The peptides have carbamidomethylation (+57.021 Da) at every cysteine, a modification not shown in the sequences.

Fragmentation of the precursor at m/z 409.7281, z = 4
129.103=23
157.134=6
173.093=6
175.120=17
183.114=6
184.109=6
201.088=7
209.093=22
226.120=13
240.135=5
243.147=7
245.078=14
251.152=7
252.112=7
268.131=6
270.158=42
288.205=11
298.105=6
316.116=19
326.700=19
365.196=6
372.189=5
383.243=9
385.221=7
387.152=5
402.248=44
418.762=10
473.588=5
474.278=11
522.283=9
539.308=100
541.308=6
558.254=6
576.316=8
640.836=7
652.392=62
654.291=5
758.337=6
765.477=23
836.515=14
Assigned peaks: 175.120 y1, 288.205 y2, 402.248 y3, 539.308 y4, 270.158 y4++, 652.392 y5, 326.700 y5++, 765.477 y6, 383.243 y6++, 836.515 y7, 418.762 y7++, 576.316 y10++, 640.836 y11++, 385.221 y3-NH3, 522.283 y4-NH3, 474.278 y8-H2O++, 173.093 internal EA-CO, 201.088 internal EA, 243.147 internal NK, 245.078 internal DE, 251.152 internal LH, 252.112 internal HN, 298.105 internal EAD-H2O, 316.116 internal EAD, 365.196 internal LHN, 372.189 internal NKE, 387.152 internal ADEA
Possible identities:
- LNKEADEALLHNLR - high, 99%
Elemental formula: C70H118N22O23
Mass error: +5.7 ppm
Backbone bonds with an ion: 9 of 13
From protein: Filensin (BFSP1, Q12934)
Protein positions: 144-157

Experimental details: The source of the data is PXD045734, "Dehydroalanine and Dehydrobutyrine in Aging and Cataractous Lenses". Sampled organism(s): Homo sapiens. Experimental condition: material: lens fiber cells; extract: urea-insoluble fraction. Protein cleavage by trypsin. The mass spectrometer used was Q Exactive, with HCD as the fragmentation method.